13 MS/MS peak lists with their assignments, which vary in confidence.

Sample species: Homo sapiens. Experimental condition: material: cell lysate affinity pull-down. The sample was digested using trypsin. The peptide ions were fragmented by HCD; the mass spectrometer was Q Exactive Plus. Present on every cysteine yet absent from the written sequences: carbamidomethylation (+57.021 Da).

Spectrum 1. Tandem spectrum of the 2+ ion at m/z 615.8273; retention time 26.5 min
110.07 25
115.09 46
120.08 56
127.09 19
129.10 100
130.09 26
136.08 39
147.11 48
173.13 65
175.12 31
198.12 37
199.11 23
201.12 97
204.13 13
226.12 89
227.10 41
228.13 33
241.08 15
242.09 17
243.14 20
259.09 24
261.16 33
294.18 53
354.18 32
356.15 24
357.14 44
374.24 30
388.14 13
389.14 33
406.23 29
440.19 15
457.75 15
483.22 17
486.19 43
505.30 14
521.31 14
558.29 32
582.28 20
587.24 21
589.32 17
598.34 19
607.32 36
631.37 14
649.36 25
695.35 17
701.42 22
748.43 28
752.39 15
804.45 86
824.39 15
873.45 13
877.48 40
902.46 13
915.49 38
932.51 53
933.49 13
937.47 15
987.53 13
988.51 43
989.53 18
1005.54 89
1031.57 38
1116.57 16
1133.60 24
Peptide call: PQQEVQNIFK (confidence 99%)
Mods: none; Mass error: -0.3 ppm; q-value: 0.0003; From protein: AP-2 complex subunit alpha-2 (AP2A2, O94973)
Assignments: 147.11: y1, 294.18: y2, 521.31: y4, 649.36: y5, 748.43: y6, 877.48: y7, 1005.54: y8, 1133.60: y9, 226.12: b2, 354.18: b3, 483.22: b4, 582.28: b5, 824.39: b7, 937.47: b8, 129.10: y1-H2O, 130.09: y1-NH3, 987.53: y8-H2O, 988.51: y8-NH3, 1116.57: y9-NH3, 558.29: y9-H2O(2+), 198.12: a2, 607.32: prec-NH3(2+), 120.08: Imm-F

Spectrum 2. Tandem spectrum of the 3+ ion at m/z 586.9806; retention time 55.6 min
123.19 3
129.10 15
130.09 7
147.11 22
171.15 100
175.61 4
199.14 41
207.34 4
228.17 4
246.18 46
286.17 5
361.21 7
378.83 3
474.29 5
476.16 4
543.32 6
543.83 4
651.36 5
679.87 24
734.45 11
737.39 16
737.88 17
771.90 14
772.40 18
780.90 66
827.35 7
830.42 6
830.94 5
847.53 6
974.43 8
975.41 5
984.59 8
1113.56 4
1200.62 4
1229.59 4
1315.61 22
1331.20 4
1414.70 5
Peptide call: VVSISSEHLEPITPTK with a sodium ion in place of a proton (+21.982 Da) (unlocalised) (confidence 40%)
Assignments: 147.11: y1, 737.39: y13(2+), 780.90: y14(2+), 830.42: y15(2+), 199.14: b2, 286.17: b3, 1414.70: b13, 129.10: y1-H2O, 130.09: y1-NH3, 771.90: y14-H2O(2+), 772.40: y14-NH3(2+), 171.15: a2

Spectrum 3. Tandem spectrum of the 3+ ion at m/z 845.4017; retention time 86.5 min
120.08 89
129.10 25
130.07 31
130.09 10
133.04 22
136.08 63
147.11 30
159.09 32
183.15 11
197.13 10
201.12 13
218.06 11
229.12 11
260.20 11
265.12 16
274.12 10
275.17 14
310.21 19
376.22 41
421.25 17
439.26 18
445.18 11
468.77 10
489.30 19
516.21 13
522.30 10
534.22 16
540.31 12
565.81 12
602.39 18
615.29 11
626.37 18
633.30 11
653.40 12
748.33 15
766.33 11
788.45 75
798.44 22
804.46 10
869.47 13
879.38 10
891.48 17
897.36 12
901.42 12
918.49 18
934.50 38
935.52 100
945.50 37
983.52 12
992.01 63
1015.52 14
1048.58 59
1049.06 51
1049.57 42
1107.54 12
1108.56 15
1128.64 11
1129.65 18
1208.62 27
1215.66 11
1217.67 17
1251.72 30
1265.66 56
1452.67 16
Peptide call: EYSTAVDMWSVGCIFGELLTQK (confidence 99%)
Mods: only the fixed ones; Mass error: -1.4 ppm; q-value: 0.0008
Assignments: 147.11: y1, 275.17: y2, 376.22: y3, 489.30: y4, 602.39: y5, 788.45: y7, 935.52: y8, 1048.58: y9, 1208.62: y10, 1265.66: y11, 766.33: b7, 897.36: b8, 129.10: y1-H2O, 130.09: y1-NH3, 918.49: y8-NH3, 534.22: b5-H2O, 265.12: a2, 218.06: int GC, 274.12: int CI, 120.08: Imm-F, 133.04: Imm-C(cam), 136.08: Imm-Y, 159.09: Imm-W

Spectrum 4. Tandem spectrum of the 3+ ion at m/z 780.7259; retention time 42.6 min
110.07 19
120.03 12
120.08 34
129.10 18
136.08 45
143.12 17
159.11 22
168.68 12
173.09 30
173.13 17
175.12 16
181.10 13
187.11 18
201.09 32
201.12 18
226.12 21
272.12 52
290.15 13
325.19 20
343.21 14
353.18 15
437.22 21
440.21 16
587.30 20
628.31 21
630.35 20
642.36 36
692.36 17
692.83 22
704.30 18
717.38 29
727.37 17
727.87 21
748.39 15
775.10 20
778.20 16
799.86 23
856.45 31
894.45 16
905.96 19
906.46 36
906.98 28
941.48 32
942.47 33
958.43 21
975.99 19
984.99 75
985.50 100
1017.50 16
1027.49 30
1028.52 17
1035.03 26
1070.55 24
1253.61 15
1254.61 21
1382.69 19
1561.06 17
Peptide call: EAAVSASDILQESAIHSPGTVEK selected as M+1 (confidence 80%)
Assignments: 630.35: y6, 717.38: y7, 1254.61: y12, 1382.69: y13, 748.39: y14(2+), 905.96: y17(2+), 941.48: y18(2+), 984.99: y19(2+), 201.09: b2, 272.12: b3, 129.10: y1-H2O, 975.99: y19-H2O(2+), 353.18: b4-H2O, 440.21: b5-H2O, 173.09: a2, 110.07: Imm-H, 906.46: y17(2+) 13C, 985.50: y19(2+) 13C

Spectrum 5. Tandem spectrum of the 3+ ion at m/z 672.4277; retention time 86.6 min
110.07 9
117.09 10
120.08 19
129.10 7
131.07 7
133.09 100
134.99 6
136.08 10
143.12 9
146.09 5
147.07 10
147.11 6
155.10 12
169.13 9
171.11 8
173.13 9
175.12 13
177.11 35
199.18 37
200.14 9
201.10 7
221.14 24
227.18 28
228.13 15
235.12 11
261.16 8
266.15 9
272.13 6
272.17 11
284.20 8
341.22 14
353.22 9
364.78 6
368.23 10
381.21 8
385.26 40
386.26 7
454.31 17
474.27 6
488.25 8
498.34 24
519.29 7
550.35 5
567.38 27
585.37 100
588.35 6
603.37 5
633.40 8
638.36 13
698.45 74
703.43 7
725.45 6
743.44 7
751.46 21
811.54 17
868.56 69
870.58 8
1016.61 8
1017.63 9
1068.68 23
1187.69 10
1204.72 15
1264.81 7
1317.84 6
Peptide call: LILNLPSPVSLGLLSLPLR (confidence 98%)
Mods: none; Mass error: +2.9 ppm; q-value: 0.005; From protein: Josephin-2 (JOSD2, Q8TAC2)
Assignments: 175.12: y1, 385.26: y3, 498.34: y4, 585.37: y5, 698.45: y6, 811.54: y7, 868.56: y8, 1068.68: y10, 1264.81: y12, 227.18: b2, 454.31: b4, 567.38: b5, 751.46: b7, 1204.72: b12, 1317.84: b13, 368.23: y3-NH3, 341.22: y6-NH3(2+), 1016.61: b10-H2O, 1187.69: b12-NH3, 199.18: a2, 143.12: int LG-CO, 171.11: int LG, 200.14: int LN-CO, 228.13: int LN, 284.20: int LGL, 381.21: int PSPV

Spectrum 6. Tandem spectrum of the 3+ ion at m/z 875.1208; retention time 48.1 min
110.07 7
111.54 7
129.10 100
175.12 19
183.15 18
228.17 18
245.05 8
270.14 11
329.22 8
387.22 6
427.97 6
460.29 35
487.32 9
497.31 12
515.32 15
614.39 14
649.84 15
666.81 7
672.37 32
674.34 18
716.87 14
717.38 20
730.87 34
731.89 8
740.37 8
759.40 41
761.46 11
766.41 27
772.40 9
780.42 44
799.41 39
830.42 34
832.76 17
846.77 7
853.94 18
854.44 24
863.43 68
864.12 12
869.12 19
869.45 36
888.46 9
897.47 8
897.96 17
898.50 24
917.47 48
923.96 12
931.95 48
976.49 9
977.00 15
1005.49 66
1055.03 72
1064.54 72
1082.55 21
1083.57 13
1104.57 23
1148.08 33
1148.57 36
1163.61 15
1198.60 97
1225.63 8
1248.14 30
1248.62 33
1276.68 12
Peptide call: KVTSVVFHPSQDLVFSASPDATIR and a sodium ion in place of a proton (+21.982 Da), position not fixed by the fragments (confidence 90%)
From protein: Pre-mRNA-processing factor 19 (PRPF19, Q9UMS4)
Assignments: 175.12: y1, 460.29: y4, 672.37: y6, 759.40: y7, 830.42: y8, 917.47: y9, 1064.54: y10, 1163.61: y11, 1276.68: y12, 863.43: y16(2+), 931.95: y17(2+), 1005.49: y18(2+), 1055.03: y19(2+), 1104.57: y20(2+), 1148.08: y21(2+), 1198.60: y22(2+), 1248.14: y23(2+), 228.17: b2, 329.22: b3, 515.32: b5, 614.39: b6, 761.46: b7, 898.50: b8, 674.34: b12(2+), 730.87: b13(2+), 780.42: b14(2+), 853.94: b15(2+), 897.47: b16(2+), 976.49: b18(2+), 1082.55: b20(2+), 497.31: b5-H2O, 888.46: b16-H2O(2+), 923.96: b17-H2O(2+), 487.32: a5, 869.12: prec-H2O(3+), 869.45: prec-NH3(3+), 110.07: Imm-H, 854.44: b15(2+) 13C, 897.96: b16(2+) 13C, 977.00: b18(2+) 13C

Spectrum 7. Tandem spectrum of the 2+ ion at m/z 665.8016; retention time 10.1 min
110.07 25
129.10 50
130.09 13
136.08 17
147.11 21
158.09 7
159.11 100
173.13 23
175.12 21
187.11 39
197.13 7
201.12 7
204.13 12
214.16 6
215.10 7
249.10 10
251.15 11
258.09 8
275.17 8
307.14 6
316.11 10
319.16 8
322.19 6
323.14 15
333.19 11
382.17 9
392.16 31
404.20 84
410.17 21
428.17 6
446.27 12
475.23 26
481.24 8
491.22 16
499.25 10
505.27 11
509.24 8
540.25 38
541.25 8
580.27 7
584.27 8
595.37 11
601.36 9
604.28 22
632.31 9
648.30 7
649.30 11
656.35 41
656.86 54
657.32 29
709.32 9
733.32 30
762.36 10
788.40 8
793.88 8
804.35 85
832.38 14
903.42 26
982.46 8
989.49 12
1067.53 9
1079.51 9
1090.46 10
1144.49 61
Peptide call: SVN[-17.0265]GSVAEEAPCK (confidence 75%)
Assignments: 147.11: y1, 307.14: y2, 404.20: y3, 475.23: y4, 604.28: y5, 733.32: y6, 804.35: y7, 903.42: y8, 1144.49: y11, 187.11: b2, 428.17: b5, 129.10: y1-H2O, 130.09: y1-NH3, 323.14: b4-H2O, 410.17: b5-H2O, 509.24: b6-H2O, 580.27: b7-H2O, 709.32: b8-H2O, 159.11: a2, 258.09: int PC

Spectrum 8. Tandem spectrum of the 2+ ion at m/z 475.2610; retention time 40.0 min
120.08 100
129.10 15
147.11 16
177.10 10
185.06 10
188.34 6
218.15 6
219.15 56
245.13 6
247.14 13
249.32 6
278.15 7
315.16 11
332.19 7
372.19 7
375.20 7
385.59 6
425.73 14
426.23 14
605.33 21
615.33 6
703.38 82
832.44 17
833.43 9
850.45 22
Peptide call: VFQFLN[-17.0265]AK (confidence 50%); alternatively VFQ[-17.0265]FLNAK (confidence 10%)
Same sequence; the site is what is uncertain.
Assignments (top candidate): 147.11: y1, 218.15: y2, 315.16: y3, 703.38: y6, 850.45: y7, 425.73: y7(2+), 247.14: b2, 375.20: b3, 129.10: y1-H2O, 219.15: a2, 120.08: Imm-F

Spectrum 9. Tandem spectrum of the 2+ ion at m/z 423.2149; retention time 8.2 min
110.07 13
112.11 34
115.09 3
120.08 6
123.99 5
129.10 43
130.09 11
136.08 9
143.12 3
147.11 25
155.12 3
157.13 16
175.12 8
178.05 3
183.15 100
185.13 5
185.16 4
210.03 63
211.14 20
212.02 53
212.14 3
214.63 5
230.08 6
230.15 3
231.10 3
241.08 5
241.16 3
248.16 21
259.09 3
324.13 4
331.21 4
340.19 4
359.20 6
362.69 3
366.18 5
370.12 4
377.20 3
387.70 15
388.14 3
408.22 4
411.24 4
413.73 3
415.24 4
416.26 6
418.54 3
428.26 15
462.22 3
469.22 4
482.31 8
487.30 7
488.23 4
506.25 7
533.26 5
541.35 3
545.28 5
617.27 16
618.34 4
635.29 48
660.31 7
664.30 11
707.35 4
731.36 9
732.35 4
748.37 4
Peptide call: [+26.0157]-ALEEETK (confidence 85%)
Mods: an acetaldehyde adduct on the N-terminus; Mass error: -3.0 ppm; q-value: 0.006; From protein: Myosin-10 (MYH10, P35580)
Assignments: 147.11: y1, 248.16: y2, 377.20: y3, 506.25: y4, 635.29: y5, 748.37: y6, 211.14: b2, 340.19: b3, 469.22: b4, 129.10: y1-H2O, 130.09: y1-NH3, 230.15: y2-H2O, 359.20: y3-H2O, 488.23: y4-H2O, 617.27: y5-H2O, 366.18: y6-NH3(2+), 183.15: a2, 231.10: int ET, 241.08: int EE-H2O, 259.09: int EE

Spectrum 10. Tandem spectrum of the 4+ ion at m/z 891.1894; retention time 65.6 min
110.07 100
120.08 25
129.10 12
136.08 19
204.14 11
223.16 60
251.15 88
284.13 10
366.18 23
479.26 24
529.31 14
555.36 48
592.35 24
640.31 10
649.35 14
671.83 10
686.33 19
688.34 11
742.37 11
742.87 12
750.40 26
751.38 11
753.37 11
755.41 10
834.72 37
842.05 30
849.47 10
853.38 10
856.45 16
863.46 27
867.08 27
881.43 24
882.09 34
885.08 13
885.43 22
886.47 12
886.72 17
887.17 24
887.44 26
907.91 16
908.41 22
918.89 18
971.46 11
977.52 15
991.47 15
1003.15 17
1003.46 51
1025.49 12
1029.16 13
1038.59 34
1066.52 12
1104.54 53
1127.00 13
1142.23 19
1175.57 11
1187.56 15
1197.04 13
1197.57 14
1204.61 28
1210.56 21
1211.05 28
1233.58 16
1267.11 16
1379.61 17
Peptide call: HLDLIYNFGCHLTDDYRPGVDPALSDPVLAR + a sodium ion in place of a proton (+21.982 Da) (site open) (confidence 40%)
Assignments: 555.36: y5, 1038.59: y10, 863.46: y16(2+), 1104.54: y29(3+), 1142.23: y30(3+), 251.15: b2, 366.18: b3, 479.26: b4, 592.35: b5, 755.41: b6, 1233.58: b10, 742.37: b12(2+), 918.89: b15(2+), 1127.00: b18(2+), 842.05: b21(3+), 223.16: a2, 284.13: int DPA, 110.07: Imm-H, 120.08: Imm-F, 136.08: Imm-Y, 742.87: b12(2+) 13C

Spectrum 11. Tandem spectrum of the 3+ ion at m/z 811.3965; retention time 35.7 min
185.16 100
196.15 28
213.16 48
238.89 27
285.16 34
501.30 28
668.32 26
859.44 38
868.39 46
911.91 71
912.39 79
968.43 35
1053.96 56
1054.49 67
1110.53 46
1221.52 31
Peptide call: LVLGNLSGTDQLSCN[+0.9840]SEQKPDR (confidence 85%)
Mods: deamidation on N15; Mass error: +1.1 ppm; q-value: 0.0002; From protein: Tyrosine-protein phosphatase non-receptor type 13 (PTPN13, Q12923)
Assignments: 859.44: y7, 1221.52: y10, 868.39: y15(2+), 911.91: y16(2+), 968.43: y17(2+), 1053.96: y19(2+), 1110.53: y20(2+), 213.16: b2, 185.16: a2, 285.16: int LGN

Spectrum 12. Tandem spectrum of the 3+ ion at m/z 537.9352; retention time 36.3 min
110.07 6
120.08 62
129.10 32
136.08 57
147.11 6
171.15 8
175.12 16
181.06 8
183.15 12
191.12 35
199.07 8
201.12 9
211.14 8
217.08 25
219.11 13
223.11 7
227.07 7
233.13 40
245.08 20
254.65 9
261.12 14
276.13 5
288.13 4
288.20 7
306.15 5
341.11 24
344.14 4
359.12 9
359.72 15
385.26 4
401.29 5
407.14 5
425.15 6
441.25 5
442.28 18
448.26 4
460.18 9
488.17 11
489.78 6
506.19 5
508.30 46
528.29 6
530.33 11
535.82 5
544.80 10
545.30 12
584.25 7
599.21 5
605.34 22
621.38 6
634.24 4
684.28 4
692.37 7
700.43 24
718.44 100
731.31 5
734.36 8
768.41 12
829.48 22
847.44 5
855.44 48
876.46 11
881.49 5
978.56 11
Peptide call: EN[+0.9840]NFQPYPLPHVR (confidence 90%)
Mods: deamidation on N2; Mass error: -0.2 ppm; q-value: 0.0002; From protein: Dual specificity protein kinase CLK3 (CLK3, P49761)
Assignments: 175.12: y1, 508.30: y4, 254.65: y4(2+), 621.38: y5, 718.44: y6, 359.72: y6(2+), 881.49: y7, 441.25: y7(2+), 978.56: y8, 489.78: y8(2+), 245.08: b2, 359.12: b3, 506.19: b4, 634.24: b5, 731.31: b6, 545.30: y9-NH3(2+), 227.07: b2-H2O, 341.11: b3-H2O, 488.17: b4-H2O, 217.08: a2, 183.15: int PL-CO, 211.14: int PL, 233.13: int PY-CO, 261.12: int PY, 276.13: int FQ, 110.07: Imm-H, 120.08: Imm-F, 136.08: Imm-Y

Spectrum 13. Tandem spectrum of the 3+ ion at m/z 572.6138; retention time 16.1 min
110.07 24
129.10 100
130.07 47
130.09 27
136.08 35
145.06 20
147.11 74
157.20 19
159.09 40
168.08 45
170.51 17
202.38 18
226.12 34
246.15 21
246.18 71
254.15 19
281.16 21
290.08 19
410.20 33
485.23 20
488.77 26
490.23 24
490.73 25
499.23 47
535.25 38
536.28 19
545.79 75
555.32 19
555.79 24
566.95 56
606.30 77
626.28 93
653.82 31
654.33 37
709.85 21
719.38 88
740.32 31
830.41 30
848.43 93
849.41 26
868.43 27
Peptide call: QGLE[-18.0106]TDNKELACEVK (confidence 65%); alternatively QGLET[-18.0106]DNKELACEVK (confidence 10%); alternatively QGLETD[-18.0106]NKELACEVK (confidence 5%)
Same sequence; the site is what is uncertain.
From protein: Myosin-10 (MYH10, P35580)
Assignments (top candidate): 147.11: y1, 246.18: y2, 535.25: y4, 606.30: y5, 719.38: y6, 848.43: y7, 488.77: y8(2+), 545.79: y9(2+), 653.82: y11(2+), 410.20: b4, 626.28: b6, 740.32: b7, 868.43: b8, 499.23: b9(2+), 555.79: b10(2+), 129.10: y1-H2O, 130.09: y1-NH3, 830.41: y7-H2O, 168.08: b2-H2O, 281.16: b3-H2O, 490.23: b9-H2O(2+), 490.73: b9-NH3(2+), 566.95: prec-NH3(3+), 654.33: y11(2+) 13C